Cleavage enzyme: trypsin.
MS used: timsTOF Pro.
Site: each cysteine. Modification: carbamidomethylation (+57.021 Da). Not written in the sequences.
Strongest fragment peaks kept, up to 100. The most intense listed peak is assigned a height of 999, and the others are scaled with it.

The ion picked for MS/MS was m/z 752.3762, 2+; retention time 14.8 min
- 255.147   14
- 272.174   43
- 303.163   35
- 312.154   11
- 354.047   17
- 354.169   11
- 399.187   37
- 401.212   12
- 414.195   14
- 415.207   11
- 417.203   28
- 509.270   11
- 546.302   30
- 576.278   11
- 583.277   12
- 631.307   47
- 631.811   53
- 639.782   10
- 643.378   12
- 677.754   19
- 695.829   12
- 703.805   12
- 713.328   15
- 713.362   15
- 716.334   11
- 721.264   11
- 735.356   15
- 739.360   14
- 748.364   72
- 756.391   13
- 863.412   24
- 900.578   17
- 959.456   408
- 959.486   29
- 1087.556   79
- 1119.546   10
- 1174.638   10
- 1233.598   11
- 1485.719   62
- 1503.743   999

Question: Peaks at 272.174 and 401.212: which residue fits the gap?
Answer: Observed 129.038, residue mass 129.043, matched to glutamate (E).

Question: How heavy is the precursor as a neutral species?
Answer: The calculation (m/z − 1.00728) × 2 returns 1502.738 Da.

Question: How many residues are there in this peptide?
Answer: The peptide has 13 residues.

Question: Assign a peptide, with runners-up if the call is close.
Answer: LESSKPNPSYEPR
Confidence: secure
Lower-ranked matches: nothing close

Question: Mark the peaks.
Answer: y2 = 272.174 | y3 = 401.212 | y6 = 748.364 | y8 = 959.456 | y9 = 1087.556 | y11++ = 631.307 | y12++ = 695.829 | b4 = 417.203 | b7 = 756.391 | y2-NH3 = 255.147 | b3-H2O = 312.154 | b4-H2O = 399.187 | b7-NH3 = 739.360 | precursor = 1503.743 | y11++ isotope = 631.811

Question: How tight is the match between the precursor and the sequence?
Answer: Since the calculated m/z is 752.3755, the error works out to +0.9 ppm.

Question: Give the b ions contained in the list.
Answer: b4 and b7.